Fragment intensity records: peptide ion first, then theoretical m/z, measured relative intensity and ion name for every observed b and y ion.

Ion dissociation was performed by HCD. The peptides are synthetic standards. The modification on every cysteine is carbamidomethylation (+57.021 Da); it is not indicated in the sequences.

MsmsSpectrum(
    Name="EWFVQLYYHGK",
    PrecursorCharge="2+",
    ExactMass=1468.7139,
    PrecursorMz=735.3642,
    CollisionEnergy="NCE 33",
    mass=np.array([147.113, 204.134, 316.129, 341.193, 454.735, 463.198, 504.257, 562.266, 577.803, 662.311, 667.320, 670.843, 690.325, 780.404, 803.409, 908.462, 1007.531, 1154.599]),
    intensity=np.array([5, 35, 100, 99, 4, 41, 71, 6, 7, 4, 68, 4, 3, 79, 4, 75, 76, 69]),
    label=["y1", "y2", "b2", "y3", "y7^2", "b3", "y4", "b4", "y9^2", "b10^2", "y5", "y10^2", "b5", "y6", "b6", "y7", "y8", "y9"]
)

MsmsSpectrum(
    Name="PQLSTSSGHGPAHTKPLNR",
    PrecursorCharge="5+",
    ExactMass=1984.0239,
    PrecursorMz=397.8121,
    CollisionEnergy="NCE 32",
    mass=np.array([175.119, 226.119, 250.153, 289.162, 339.203, 402.246, 409.895, 426.235, 428.902, 457.913, 499.299, 517.299, 545.809, 627.394, 642.850, 728.441]),
    intensity=np.array([15, 59, 15, 12, 20, 7, 12, 9, 7, 10, 100, 9, 21, 15, 7, 24]),
    label=["y1", "b2", "y4^2", "y2", "b3", "y3", "y11^3", "b4", "y12^3", "y13^3", "y4", "y9^2", "y10^2", "y5", "y12^2", "y6"]
)

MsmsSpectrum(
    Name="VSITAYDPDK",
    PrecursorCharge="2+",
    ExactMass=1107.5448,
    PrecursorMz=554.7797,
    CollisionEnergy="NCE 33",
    mass=np.array([147.113, 187.108, 262.140, 300.192, 359.193, 401.239, 405.187, 461.729, 474.219, 637.283, 708.320, 809.368, 922.452, 1009.484]),
    intensity=np.array([7, 24, 6, 1, 100, 4, 2, 1, 16, 23, 43, 94, 26, 33]),
    label=["y1", "b2", "y2", "b3", "y3", "b4", "y7^2", "y8^2", "y4", "y5", "y6", "y7", "y8", "y9"]
)

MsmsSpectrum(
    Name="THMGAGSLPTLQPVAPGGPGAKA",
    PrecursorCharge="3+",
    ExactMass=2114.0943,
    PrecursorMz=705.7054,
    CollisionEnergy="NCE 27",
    mass=np.array([218.150, 239.114, 327.682, 370.154, 426.705, 443.261, 461.261, 477.229, 500.283, 533.771, 555.234, 597.800, 642.266, 646.327, 654.357, 680.883, 725.394, 755.350, 824.462, 852.403, 921.515, 953.451, 1049.574, 1066.535, 1194.594]),
    intensity=np.array([1, 4, 4, 3, 2, 2, 33, 6, 1, 6, 1, 5, 7, 1, 37, 5, 21, 30, 5, 1, 100, 14, 9, 11, 19]),
    label=["y2", "b2", "y8^2", "b3", "b9^2", "y5", "y11^2", "b10^2", "y6", "b11^2", "b6", "b12^2", "b7", "b13^2", "y8", "y15^2", "y9", "b8", "y10", "b9", "y11", "b10", "y12", "b11", "b12"]
)

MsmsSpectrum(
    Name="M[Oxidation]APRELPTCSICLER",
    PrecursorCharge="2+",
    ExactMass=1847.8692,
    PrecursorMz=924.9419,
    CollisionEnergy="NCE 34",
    mass=np.array([175.119, 417.246, 568.265, 577.276, 580.265, 690.360, 714.360, 777.392, 815.906, 851.424, 937.423, 1038.471, 1135.523, 1159.523, 1248.608, 1272.608, 1377.650]),
    intensity=np.array([61, 11, 7, 11, 5, 5, 6, 6, 43, 50, 8, 7, 100, 5, 32, 7, 23]),
    label=["y1", "y3", "y9^2", "y4", "b10^2", "y5", "b6", "y6", "y13^2", "y14^2", "y7", "y8", "y9", "b10", "y10", "b11", "y11"]
)